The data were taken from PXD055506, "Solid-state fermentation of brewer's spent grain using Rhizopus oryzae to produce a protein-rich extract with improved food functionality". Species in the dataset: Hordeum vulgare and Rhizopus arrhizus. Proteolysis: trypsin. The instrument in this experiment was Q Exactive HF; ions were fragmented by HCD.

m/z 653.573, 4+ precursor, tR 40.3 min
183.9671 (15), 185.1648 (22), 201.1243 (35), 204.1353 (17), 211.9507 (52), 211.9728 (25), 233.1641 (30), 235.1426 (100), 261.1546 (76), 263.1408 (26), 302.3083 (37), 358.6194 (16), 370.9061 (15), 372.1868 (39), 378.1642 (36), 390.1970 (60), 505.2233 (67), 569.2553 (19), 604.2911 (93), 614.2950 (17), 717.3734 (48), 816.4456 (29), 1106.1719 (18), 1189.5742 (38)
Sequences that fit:
  VYDITHFIAEHPGGEEVLVDEGGK (confidence 90%)
Elemental formula: C117H175N29O39 | Explained intensity: 70% | Backbone bonds with an ion: 10 of 23 | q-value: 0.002
Peak assignments: 204.1353 [y2] | 235.1426 [a2] | 261.1546 [y3] | 263.1408 [b2] | 372.1868 [y4-H2O] | 378.1642 [b3] | 390.1970 [y4] | 505.2233 [y5] | 569.2553 [int(PGGEEV)] | 604.2911 [y6] | 717.3734 [y7] | 816.4456 [y8] | 1189.5742 [b10]